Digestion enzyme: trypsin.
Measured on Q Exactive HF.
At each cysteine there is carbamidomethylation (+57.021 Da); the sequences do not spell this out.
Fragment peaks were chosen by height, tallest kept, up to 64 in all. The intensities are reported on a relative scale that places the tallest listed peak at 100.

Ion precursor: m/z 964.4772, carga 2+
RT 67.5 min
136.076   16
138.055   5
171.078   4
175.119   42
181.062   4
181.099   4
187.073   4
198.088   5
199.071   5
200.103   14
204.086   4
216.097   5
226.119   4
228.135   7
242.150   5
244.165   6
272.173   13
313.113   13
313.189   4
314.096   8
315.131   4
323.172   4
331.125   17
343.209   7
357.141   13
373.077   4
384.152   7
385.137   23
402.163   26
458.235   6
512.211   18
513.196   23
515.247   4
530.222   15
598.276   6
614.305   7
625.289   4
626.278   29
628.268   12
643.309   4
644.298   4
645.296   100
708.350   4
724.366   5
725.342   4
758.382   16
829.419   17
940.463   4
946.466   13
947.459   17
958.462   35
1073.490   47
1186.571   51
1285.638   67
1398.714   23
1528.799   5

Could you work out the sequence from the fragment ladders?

The neutral mass calculated from the precursor m/z 964.4772 and charge 2+ is 1926.940 Da.

Reading from the C-terminal end, the y series starts at water plus a proton (19.018):
y1 175.119: +156.101 = R
y 645.296: +470.177 = a gap, not read here
y 758.382: +113.086 = L/I
y 829.419: +71.037 = A
y 958.462: +129.043 = E
y 1073.490: +115.028 = D
y 1186.571: +113.081 = L/I
y 1285.638: +99.067 = V
y 1398.714: +113.076 = L/I
Subtract the last y ion from the whole peptide (MH+): 529.23 = a gap, not read here

Series: b; read from: N-terminus; start: a proton (1.007):
b2 216.097: +215.090 = a gap, perhaps N + T, or Q + S
b3 331.125: +115.028 = D
b4 402.163: +71.038 = A
b5 530.222: +128.059 = Q
b6 643.309: +113.087 = L/I

Putting the steps together: <gap 215.090>DAQLVLDEAL<gap 470.177>R. This is not a full sequence. L is written for L/I.

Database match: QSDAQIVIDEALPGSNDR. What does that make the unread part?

QS accounts for the 215.090 gap (calc. 215.091).
PGSND accounts for the 470.177 gap (calc. 470.176).
Total: 1926.928 Da calculated, 1926.940 Da from the precursor.

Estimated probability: 0.90
Identified fragments: 175.119: y1, 187.073: int(DA), 198.088: b2-H2O, 199.071: b2-NH3, 200.103: int(AQ), 216.097: b2, 242.150: int(QI), 313.113: b3-H2O, 313.189: int(AQI), 314.096: b3-NH3, 315.131: int(DAQ), 331.125: b3, 384.152: b4-H2O, 385.137: b4-NH3, 402.163: b4, 512.211: b5-H2O, 513.196: b5-NH3, 530.222: b5, 625.289: b6-H2O, 626.278: b6-NH3, 628.268: y6-NH3, 643.309: b6, 645.296: y6, 724.366: b7-H2O, 725.342: b7-NH3, 758.382: y7, 829.419: y8, 958.462: y9, 1073.490: y10, 1186.571: y11, 1285.638: y12, 1398.714: y13